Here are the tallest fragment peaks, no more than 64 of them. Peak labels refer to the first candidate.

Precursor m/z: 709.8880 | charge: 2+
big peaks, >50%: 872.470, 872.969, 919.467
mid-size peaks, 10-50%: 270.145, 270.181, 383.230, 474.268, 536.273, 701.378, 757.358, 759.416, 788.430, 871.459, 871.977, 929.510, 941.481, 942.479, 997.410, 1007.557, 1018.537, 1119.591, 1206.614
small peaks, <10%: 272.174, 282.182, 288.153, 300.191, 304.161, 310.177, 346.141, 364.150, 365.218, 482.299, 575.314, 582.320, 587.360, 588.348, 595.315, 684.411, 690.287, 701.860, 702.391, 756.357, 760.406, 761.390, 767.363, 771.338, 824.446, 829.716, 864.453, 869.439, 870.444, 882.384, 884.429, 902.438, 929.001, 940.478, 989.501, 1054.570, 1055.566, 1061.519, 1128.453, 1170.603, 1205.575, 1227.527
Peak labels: y2 (304.161), y4 (474.268), y5 (587.360), y7 (788.430), y8 (919.467), y9 (1018.537), y10 (1119.591), y11 (1206.614), b3 (300.191), y8-NH3 (902.438), b3-H2O (282.182), b4-H2O (383.230), b5-H2O (482.299), precursor-NH3^2 (701.378), int VST-H2O (270.145), int VST (288.153)
Rank 1: LVSTVMSNIGLER
Chance of being right: 99%
Modifications: none
Mass error: +1.1 ppm
Cleavages seen: 8 of 12
Taxon: Myxococcus xanthus
Measured neutral mass: 1417.761 Da
Specificity: one end was not made by the enzyme

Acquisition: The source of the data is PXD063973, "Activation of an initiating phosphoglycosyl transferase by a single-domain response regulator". Organism(s): Myxococcus xanthus DK 1622. Sample details: strain: DK1622 background; material: cells. The protease here was trypsin. Instrument: Orbitrap Exploris 480 (fragmentation by HCD).